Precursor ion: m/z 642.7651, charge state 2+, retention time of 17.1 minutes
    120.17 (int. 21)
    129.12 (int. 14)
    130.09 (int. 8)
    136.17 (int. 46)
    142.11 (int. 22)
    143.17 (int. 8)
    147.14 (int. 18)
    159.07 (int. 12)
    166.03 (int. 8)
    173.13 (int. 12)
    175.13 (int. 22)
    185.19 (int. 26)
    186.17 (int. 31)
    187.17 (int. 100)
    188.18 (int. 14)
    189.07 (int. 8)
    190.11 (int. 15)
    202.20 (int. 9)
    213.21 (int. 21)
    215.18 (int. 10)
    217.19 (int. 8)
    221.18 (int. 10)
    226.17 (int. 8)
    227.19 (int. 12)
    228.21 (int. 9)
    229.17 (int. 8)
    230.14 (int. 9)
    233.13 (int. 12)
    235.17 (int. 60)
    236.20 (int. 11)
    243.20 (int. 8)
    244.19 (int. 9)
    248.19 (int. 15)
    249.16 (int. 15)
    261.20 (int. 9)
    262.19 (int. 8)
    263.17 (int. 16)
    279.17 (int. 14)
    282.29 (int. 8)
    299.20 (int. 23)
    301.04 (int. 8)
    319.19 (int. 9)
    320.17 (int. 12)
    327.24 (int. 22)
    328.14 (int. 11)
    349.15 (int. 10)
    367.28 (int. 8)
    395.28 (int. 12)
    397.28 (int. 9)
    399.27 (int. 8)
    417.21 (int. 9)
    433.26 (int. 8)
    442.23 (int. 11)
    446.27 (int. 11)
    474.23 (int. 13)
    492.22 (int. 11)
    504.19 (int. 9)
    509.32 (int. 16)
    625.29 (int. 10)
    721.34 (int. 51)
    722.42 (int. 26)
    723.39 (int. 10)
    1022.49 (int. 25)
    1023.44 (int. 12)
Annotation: y1 +K (147.14) | y2 +T (248.19) | y3 +F (395.28) | y4 +N (509.32) | y6 +PD (721.34) | y9 +GED (1022.49) | b2 +MM (263.17) | b3 +G (320.17) | y1-H2O (129.12) | y2-H2O (230.14) | a2 (235.17) | immonium F (120.17) | y6+i (722.42) | y9+i (1023.44)
Suggested sequence: MMGEDPDNFTK
Estimated probability: 99%
PTMs: none
Theoretical neutral mass: 1283.5162 Da
Backbone bonds with an ion: 7 of 10
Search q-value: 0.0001
Source protein: 28S ribosomal protein S9, mitochondrial (LOC724162, A0A7M7GNL7)
Position in protein: 95-105
Organism: Apis mellifera
Neutral mass: 1283.516 Da

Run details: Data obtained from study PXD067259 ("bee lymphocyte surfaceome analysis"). Taxonomy: Apis mellifera. The study maps the cell surface proteome (surfaceome) of honey bee hemocytes to catalogue proteins that mediate immune cell interactions. Hemocytes were shaved with trypsin to release surface peptides, which were analysed by shotgun proteomics alongside transcriptomics. Recorded for this sample: material: hemocytes; extract: cell-surface tryptic shaving peptides. The digesting enzyme was trypsin. Measured on Orbitrap Exploris 240 (HCD). Expect fragment mass errors of up to 0.5 m/z.